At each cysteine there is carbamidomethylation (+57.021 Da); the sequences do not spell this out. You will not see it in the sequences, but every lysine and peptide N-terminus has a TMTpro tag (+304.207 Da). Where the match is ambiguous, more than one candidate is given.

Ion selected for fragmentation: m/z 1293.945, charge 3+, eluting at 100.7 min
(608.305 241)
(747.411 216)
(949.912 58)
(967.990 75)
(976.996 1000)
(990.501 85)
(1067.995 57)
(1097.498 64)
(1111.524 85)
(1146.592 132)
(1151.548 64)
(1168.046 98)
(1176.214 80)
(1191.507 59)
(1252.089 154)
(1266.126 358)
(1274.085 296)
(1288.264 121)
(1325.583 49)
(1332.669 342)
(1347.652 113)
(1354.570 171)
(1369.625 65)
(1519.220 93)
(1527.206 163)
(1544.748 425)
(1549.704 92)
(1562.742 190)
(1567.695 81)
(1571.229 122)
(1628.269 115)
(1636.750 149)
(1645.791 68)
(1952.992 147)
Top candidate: not identified

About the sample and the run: The specimen is from Homo sapiens. The sample: strain: Cuto28 (ROS1 fusion lung adenocarcinoma cell line); material: cells. Enzymatic digestion was performed using trypsin. Acquisition was done on Q Exactive.